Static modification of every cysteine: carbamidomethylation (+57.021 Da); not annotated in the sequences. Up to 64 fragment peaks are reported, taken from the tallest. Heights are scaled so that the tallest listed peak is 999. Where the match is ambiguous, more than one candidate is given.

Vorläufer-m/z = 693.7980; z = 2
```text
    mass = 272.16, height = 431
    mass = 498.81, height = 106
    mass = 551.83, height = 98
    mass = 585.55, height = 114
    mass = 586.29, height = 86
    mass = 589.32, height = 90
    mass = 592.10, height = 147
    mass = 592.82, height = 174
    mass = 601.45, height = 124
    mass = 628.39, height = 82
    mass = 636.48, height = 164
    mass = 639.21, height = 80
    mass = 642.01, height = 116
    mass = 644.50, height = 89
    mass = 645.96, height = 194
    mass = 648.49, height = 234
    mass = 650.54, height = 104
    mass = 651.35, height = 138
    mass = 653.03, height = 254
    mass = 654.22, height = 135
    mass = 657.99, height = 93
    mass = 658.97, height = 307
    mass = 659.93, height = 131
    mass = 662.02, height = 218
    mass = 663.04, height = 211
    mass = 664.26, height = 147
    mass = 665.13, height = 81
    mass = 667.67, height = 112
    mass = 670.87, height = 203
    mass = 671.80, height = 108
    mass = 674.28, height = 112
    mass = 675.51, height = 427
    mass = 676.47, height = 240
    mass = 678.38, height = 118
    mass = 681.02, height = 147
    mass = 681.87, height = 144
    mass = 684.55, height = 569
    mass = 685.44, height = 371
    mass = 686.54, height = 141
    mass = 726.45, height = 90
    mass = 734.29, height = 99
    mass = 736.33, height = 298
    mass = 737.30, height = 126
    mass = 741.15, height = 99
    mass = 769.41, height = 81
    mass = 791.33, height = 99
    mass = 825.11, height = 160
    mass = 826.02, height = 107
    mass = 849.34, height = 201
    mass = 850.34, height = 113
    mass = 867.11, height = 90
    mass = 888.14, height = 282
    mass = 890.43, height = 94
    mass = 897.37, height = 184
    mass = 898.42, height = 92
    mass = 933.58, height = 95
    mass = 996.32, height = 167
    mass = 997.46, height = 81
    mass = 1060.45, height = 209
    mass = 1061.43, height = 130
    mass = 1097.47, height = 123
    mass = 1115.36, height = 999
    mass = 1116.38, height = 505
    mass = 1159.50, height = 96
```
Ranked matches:
  TDSSFIM(+15.99)DSDPR (99%)
PTMs: oxidation on M7 | Intensity explained: 34% | From protein: Norrin (NDP, Q00604) | Residues: 26-37 | Species: Homo sapiens | Neutral mass: 1385.581 Da | Residues whose order the peaks leave open: T1-S4, D8-D10, P11-R12
Interpreted peaks:
```text
    mass = 272.16, height = 431, assignment = y2
    mass = 498.81, height = 106, assignment = y8++
    mass = 551.83, height = 98, assignment = ?
    mass = 585.55, height = 114, assignment = ?
    mass = 586.29, height = 86, assignment = ?
    mass = 589.32, height = 90, assignment = y5
    mass = 592.10, height = 147, assignment = ?
    mass = 592.82, height = 174, assignment = ?
    mass = 601.45, height = 124, assignment = ?
    mass = 628.39, height = 82, assignment = ?
    mass = 636.48, height = 164, assignment = ?
    mass = 639.21, height = 80, assignment = ?
    mass = 642.01, height = 116, assignment = ?
    mass = 644.50, height = 89, assignment = ?
    mass = 645.96, height = 194, assignment = ?
    mass = 648.49, height = 234, assignment = ?
    mass = 650.54, height = 104, assignment = ?
    mass = 651.35, height = 138, assignment = b6
    mass = 653.03, height = 254, assignment = ?
    mass = 654.22, height = 135, assignment = ?
    mass = 657.99, height = 93, assignment = ?
    mass = 658.97, height = 307, assignment = ?
    mass = 659.93, height = 131, assignment = ?
    mass = 662.02, height = 218, assignment = ?
    mass = 663.04, height = 211, assignment = ?
    mass = 664.26, height = 147, assignment = ?
    mass = 665.13, height = 81, assignment = ?
    mass = 667.67, height = 112, assignment = ?
    mass = 670.87, height = 203, assignment = ?
    mass = 671.80, height = 108, assignment = ?
    mass = 674.28, height = 112, assignment = ?
    mass = 675.51, height = 427, assignment = ?
    mass = 676.47, height = 240, assignment = ?
    mass = 678.38, height = 118, assignment = ?
    mass = 681.02, height = 147, assignment = ?
    mass = 681.87, height = 144, assignment = ?
    mass = 684.55, height = 569, assignment = prec-H2O++
    mass = 685.44, height = 371, assignment = ?
    mass = 686.54, height = 141, assignment = ?
    mass = 726.45, height = 90, assignment = ?
    mass = 734.29, height = 99, assignment = ?
    mass = 736.33, height = 298, assignment = y6
    mass = 737.30, height = 126, assignment = y6 M+1
    mass = 741.15, height = 99, assignment = ?
    mass = 769.41, height = 81, assignment = ?
    mass = 791.33, height = 99, assignment = ?
    mass = 825.11, height = 160, assignment = ?
    mass = 826.02, height = 107, assignment = ?
    mass = 849.34, height = 201, assignment = y7
    mass = 850.34, height = 113, assignment = y7 M+1
    mass = 867.11, height = 90, assignment = ?
    mass = 888.14, height = 282, assignment = ?
    mass = 890.43, height = 94, assignment = ?
    mass = 897.37, height = 184, assignment = ?
    mass = 898.42, height = 92, assignment = ?
    mass = 933.58, height = 95, assignment = ?
    mass = 996.32, height = 167, assignment = y8
    mass = 997.46, height = 81, assignment = y8 M+1
    mass = 1060.45, height = 209, assignment = ?
    mass = 1061.43, height = 130, assignment = ?
    mass = 1097.47, height = 123, assignment = b10-H2O
    mass = 1115.36, height = 999, assignment = b10
    mass = 1116.38, height = 505, assignment = b10 M+1
    mass = 1159.50, height = 96, assignment = ?
```

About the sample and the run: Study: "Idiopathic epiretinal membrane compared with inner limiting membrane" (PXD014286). organism=Homo sapiens. Enzyme: trypsin. The fragmentation method was CID, and the measurements were made on Orbitrap Fusion. Low-resolution MS/MS; allow 0.5 m/z on fragment masses.